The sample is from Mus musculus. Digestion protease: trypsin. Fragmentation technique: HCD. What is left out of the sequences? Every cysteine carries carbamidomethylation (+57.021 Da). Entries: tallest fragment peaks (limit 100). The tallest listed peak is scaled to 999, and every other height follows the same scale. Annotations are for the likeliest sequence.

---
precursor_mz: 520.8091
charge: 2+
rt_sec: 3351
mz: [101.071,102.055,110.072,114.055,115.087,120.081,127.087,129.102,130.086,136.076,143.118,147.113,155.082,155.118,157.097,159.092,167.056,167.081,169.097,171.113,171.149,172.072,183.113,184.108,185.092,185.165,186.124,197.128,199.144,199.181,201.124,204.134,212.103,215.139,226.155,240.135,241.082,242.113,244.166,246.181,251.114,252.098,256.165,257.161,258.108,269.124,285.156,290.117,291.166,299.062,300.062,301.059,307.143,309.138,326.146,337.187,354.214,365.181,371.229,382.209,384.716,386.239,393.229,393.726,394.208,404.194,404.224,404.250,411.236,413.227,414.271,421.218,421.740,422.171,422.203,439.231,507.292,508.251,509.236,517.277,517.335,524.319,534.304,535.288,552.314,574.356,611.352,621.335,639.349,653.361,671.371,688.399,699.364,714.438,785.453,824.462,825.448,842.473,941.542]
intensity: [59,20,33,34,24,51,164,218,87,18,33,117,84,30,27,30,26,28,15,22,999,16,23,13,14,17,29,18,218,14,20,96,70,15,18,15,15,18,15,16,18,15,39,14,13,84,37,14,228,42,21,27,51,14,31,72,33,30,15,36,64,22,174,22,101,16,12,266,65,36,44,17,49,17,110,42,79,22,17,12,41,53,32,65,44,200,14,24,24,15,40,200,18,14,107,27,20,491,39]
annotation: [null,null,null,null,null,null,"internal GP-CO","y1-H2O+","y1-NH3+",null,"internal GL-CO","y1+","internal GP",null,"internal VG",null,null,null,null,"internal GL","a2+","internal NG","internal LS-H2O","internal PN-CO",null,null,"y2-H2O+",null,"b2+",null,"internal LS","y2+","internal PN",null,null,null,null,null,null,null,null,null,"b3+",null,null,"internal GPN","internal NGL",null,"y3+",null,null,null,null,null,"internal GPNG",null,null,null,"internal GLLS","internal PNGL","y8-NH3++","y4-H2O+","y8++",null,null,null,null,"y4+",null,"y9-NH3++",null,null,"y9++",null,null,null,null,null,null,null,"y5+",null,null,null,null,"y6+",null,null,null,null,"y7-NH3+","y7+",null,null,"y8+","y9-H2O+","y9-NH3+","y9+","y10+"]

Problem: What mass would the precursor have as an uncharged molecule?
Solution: 1039.604 Da, obtained as 2 × (m/z − 1.00728).

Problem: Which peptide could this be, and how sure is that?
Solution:
  VVGPNGLLSGK, secure

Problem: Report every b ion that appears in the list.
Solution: b2 and b3.

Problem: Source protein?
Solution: ATP-binding cassette sub-family C member 2 (Abcc2, Q8VI47), residues 801 to 811 (other genes whose proteins hold it: 1).

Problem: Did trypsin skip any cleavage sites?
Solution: It has none.

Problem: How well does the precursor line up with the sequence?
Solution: Theory gives m/z 520.8086; the error is then +1.0 ppm.